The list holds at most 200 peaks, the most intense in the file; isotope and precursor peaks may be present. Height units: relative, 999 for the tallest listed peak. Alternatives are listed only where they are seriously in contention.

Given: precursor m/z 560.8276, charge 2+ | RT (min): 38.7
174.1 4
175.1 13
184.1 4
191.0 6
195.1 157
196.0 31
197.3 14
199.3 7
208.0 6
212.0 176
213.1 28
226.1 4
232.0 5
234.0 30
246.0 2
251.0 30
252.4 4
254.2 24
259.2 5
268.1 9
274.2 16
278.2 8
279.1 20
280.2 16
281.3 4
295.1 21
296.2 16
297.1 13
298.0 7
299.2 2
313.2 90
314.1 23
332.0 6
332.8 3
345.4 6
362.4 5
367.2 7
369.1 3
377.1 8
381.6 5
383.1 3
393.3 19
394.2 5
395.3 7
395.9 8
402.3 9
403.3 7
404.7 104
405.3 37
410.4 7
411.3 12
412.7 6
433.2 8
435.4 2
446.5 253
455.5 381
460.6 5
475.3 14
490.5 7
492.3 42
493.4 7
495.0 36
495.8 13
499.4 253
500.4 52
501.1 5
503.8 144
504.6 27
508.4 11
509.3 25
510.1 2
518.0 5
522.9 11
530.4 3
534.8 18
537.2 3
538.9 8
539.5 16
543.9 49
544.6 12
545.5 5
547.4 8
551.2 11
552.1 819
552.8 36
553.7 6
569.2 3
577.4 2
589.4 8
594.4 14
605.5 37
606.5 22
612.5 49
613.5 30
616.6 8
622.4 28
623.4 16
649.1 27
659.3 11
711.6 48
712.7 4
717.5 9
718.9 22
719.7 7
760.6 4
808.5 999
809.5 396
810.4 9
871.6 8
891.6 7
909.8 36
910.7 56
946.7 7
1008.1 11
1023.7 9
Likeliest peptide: NPTPVLPGAVR, probability 99%
Modified residues: none | Elemental formula: C50H85N15O14 | Monoisotopic mass: 1119.6400 Da | Share of listed intensity explained: 78% | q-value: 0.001 | Protein: Jumonji, AT rich interactive domain protein 2 (Jarid2, Q9VT00) | Residues whose order the peaks leave open: P7-R11
Fragment ions: y8 808.5; precursor-H2O++ 552.1; y8 isotope 809.5; y9++ 455.5; y9-H2O++ 446.5; y5 499.4; b2 212.0; b2-NH3 195.1; y10++ 503.8; y8++ 404.7; b3 313.2; y5 isotope 500.4; y6 612.5; y7 711.6; b5-NH3 492.3; b6-NH3 605.5; b6 622.4; b5 509.3; b3-H2O 295.1; b5-NH3 isotope 493.4; y7 isotope 712.7

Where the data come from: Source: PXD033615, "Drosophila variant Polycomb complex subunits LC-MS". Biological source: Drosophila melanogaster. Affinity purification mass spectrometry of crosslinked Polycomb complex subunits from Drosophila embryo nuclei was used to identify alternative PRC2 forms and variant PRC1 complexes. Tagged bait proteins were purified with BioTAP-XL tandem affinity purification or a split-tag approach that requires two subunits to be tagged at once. The sample: material: embryo nuclear extract; time: 12 to 24 h embryos; treatment: bait Jarid2; genotype: BioTAP-tagged transgenic line; method: BioTAP-XL affinity purification. Protease for the digest: trypsin. The fragments were produced by CID. The fragment scans are low resolution (about ±0.5 m/z).